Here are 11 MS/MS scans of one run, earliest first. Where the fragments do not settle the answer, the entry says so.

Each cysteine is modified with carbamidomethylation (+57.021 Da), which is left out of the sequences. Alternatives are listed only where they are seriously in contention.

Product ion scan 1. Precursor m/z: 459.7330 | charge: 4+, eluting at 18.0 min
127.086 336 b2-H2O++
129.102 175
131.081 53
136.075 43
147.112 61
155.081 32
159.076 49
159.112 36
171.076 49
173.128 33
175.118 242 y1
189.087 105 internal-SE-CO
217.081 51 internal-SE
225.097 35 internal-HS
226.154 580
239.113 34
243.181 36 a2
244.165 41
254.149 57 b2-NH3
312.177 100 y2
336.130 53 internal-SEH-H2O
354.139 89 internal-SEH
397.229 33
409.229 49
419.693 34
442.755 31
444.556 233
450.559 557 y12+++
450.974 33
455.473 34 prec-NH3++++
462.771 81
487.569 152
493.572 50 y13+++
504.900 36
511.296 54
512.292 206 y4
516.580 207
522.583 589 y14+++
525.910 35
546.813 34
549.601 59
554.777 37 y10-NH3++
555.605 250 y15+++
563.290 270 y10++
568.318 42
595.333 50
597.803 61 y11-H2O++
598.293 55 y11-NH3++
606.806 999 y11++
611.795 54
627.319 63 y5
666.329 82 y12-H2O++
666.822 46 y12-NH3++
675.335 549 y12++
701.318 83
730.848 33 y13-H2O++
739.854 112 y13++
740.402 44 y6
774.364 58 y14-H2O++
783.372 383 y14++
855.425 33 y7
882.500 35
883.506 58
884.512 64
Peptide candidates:
1. (+43.01)-KVSEHSGGRDLDSLHR (prob. 98%)

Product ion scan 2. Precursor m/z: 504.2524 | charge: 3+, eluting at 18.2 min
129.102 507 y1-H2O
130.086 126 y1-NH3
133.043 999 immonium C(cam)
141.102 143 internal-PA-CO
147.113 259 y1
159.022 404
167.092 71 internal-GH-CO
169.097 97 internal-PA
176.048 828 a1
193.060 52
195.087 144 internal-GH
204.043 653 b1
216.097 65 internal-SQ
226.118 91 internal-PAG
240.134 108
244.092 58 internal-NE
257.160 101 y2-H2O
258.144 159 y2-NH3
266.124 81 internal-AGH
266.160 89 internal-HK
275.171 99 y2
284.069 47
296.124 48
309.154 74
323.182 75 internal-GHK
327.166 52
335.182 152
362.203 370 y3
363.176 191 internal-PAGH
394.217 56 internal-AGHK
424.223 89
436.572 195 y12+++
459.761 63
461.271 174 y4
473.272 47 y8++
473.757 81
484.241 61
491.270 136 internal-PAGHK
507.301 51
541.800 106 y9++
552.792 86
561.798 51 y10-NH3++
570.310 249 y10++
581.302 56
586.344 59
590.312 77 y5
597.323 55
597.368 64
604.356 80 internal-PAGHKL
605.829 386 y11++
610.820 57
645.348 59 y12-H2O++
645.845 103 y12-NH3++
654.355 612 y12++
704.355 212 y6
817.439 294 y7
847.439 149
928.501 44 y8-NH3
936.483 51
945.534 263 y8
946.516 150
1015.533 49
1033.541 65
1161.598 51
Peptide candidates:
1. (+43.01)-CPAGHKLNEVSQK (prob. 99%)

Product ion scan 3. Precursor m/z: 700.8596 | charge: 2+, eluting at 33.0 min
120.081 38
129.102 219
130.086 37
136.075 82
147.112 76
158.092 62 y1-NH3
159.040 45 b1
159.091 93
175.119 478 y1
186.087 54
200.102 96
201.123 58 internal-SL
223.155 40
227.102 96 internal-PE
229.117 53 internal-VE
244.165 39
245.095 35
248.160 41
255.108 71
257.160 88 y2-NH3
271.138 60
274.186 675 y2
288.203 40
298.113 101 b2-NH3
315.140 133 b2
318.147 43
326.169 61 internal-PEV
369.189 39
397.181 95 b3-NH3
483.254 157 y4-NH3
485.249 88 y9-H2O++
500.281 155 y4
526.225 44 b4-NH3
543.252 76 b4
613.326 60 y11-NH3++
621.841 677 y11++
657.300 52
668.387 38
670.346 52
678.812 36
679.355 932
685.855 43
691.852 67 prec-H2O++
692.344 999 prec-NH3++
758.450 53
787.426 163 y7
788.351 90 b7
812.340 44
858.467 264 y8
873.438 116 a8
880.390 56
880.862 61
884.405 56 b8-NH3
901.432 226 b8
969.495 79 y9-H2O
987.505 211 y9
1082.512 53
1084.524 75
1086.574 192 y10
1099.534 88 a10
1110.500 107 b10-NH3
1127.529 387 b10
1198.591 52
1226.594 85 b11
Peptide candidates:
1. (+43.01)-DRVEASSLPEVR (prob. 99%)

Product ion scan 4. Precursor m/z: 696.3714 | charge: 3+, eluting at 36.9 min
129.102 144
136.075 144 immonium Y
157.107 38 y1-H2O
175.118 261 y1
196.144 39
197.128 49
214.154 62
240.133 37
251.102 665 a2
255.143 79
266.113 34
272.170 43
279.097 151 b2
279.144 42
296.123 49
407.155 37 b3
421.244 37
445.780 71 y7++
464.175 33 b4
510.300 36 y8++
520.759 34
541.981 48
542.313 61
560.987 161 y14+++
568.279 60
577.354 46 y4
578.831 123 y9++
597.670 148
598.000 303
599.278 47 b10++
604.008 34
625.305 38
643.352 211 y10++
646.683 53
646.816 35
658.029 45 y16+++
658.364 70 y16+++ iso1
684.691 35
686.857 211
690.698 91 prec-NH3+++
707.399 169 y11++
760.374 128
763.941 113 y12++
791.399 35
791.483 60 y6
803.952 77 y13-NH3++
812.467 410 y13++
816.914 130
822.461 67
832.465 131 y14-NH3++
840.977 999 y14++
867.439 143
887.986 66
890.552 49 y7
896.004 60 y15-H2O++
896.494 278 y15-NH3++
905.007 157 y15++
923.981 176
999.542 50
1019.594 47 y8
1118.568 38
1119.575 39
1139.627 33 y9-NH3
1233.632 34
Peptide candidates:
1. DYQGPLKEHEVTIFVRR (prob. 99%)

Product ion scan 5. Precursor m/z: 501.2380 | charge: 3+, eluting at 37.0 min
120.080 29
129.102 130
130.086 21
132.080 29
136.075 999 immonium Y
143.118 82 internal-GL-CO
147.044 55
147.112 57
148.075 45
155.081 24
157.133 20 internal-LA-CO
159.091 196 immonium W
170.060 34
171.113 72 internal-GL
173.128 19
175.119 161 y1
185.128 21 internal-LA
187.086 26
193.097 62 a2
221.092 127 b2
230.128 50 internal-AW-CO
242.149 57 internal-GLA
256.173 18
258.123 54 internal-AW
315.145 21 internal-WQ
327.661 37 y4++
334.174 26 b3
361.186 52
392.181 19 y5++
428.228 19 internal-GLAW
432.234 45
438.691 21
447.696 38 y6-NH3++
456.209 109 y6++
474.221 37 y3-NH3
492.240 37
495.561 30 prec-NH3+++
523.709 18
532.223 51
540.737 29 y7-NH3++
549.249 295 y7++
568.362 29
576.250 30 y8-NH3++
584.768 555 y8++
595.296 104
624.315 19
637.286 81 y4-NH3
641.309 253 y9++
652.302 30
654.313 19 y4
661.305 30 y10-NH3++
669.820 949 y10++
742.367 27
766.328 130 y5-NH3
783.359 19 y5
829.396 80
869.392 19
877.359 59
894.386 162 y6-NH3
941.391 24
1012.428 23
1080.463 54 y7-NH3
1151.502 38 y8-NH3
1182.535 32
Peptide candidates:
1. YGLAWQEYCRR (prob. 99%)

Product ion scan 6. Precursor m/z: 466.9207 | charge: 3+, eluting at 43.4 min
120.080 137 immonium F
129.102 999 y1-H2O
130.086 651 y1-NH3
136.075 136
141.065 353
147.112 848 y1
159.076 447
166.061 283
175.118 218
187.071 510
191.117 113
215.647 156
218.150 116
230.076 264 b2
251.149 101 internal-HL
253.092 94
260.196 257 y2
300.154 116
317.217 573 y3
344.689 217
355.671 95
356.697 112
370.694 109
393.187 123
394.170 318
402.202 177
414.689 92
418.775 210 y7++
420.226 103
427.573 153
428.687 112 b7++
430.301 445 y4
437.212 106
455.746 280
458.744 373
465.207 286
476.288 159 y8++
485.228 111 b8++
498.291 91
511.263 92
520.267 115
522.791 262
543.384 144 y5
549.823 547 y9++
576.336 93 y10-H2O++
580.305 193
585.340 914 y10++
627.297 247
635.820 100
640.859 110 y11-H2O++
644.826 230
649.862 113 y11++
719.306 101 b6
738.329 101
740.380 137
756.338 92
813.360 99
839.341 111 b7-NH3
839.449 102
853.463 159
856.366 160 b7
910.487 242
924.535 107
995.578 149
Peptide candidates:
1. (+43.01)-GEAFDRHLLGLK (prob. 99%)

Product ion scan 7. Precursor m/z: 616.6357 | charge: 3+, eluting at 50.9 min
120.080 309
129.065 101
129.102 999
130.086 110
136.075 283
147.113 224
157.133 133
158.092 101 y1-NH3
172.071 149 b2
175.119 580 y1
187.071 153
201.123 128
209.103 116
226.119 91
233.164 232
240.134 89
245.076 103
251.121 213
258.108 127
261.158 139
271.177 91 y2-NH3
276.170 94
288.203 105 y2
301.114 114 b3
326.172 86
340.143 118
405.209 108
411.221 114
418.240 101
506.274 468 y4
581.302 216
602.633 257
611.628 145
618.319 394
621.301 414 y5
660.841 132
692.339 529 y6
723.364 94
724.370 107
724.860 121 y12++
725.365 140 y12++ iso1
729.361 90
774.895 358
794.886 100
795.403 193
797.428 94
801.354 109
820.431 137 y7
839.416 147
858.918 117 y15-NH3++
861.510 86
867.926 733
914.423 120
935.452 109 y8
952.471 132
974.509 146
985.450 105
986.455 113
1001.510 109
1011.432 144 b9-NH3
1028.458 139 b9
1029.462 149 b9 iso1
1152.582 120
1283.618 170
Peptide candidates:
1. (+43.01)-AGEVERDLDKADSMIR (prob. 99%)

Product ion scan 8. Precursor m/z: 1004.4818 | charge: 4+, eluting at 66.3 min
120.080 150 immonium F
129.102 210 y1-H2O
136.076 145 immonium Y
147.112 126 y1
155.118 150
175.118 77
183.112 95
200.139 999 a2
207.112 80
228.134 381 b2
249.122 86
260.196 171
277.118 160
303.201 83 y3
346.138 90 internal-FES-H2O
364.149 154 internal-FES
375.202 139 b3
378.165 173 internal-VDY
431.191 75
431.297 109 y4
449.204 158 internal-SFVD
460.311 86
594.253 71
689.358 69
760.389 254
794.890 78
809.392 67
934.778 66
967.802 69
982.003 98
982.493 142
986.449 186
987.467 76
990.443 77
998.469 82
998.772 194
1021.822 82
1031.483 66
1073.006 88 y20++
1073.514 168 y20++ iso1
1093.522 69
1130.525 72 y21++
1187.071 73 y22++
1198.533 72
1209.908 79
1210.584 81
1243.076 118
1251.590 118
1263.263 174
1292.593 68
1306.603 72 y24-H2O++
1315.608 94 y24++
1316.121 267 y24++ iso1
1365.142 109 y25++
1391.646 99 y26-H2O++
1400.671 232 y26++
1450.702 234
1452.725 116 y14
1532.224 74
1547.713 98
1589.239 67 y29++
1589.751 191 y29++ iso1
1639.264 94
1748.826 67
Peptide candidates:
1. NIFESFVDYVAVEQLDGDNKYDAGEHGLQEAEKGVK as its M+1 isotope (prob. 75%)
2. NIFESFVDYVAVEQ(+0.98)LDGDNKYDAGEHGLQEAEKGVK (prob. 10%)
The extra dalton could be deamidation or an isotope peak.

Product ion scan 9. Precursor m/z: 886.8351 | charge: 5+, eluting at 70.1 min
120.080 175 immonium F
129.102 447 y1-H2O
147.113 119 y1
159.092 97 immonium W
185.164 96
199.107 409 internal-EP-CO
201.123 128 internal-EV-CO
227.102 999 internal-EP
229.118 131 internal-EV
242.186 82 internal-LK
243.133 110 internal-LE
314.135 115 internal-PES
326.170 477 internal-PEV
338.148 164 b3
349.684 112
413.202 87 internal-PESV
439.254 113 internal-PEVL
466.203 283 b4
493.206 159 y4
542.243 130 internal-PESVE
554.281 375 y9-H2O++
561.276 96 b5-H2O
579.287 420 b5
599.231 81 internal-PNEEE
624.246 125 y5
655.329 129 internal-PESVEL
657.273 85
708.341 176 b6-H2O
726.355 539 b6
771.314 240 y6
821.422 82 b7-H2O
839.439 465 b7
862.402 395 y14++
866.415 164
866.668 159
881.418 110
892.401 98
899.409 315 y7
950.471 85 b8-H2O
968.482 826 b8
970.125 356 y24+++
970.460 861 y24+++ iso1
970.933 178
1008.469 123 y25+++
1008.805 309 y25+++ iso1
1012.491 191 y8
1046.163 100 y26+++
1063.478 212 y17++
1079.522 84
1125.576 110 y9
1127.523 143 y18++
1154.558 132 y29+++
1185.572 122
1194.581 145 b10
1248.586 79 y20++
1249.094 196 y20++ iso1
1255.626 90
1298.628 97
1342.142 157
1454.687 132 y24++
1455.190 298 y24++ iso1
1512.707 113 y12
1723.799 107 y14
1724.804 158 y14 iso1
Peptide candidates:
1. EAHQLFLEPEVLDPESVELKWSEPNEEELIKFMCGEK as its M+1 isotope (prob. 90%)

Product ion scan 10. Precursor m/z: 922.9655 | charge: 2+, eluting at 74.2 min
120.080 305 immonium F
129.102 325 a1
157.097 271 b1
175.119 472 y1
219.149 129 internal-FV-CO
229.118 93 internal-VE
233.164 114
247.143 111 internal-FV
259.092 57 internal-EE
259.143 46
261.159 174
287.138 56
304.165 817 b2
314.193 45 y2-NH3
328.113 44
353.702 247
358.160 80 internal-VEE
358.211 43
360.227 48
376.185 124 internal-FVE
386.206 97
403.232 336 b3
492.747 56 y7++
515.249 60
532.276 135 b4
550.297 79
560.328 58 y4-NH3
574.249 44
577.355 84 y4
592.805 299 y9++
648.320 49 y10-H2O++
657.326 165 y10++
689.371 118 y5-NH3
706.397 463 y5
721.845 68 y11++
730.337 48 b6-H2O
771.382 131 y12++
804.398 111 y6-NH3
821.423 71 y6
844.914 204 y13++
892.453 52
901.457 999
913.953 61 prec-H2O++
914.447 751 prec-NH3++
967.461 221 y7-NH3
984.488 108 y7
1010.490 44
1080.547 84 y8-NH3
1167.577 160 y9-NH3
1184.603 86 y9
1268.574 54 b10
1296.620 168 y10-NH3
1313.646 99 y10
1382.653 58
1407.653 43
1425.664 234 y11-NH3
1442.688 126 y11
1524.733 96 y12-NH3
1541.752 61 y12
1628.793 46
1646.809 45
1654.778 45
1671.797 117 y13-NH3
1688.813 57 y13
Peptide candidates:
1. (+43.01)-IFVEESIYDEFVRR (prob. 99%)

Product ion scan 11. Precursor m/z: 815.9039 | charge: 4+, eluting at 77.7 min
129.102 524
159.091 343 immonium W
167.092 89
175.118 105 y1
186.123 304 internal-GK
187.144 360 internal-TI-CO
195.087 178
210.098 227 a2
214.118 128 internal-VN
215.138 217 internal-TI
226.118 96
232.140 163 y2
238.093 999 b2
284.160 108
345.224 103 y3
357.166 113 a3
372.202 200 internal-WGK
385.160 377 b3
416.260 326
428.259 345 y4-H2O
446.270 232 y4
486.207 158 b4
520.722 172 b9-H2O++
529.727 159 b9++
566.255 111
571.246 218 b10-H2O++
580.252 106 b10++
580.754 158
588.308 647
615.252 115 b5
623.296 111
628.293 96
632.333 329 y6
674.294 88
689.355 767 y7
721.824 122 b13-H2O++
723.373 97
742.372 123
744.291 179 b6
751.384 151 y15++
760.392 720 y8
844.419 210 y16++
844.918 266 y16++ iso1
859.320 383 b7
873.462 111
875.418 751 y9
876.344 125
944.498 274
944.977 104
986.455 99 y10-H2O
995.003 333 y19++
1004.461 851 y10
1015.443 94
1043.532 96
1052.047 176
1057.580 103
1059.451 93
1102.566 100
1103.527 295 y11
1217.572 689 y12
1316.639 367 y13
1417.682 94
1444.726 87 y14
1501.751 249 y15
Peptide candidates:
1. (+43.01)-GHFTEEDKATITSLWGKVNVEDAGGETLGR (prob. 99%)

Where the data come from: Sample organism: Homo sapiens. Experimental condition: clinical group: histologically normal; time: fetal; material: testis; extract: basic reversed-phase peptide fractionation; method: basic reversed-phase fractionation, LTQ Orbitrap Elite; fraction: 10. Enzymatic digestion was performed using trypsin. The method of fragmentation was HCD.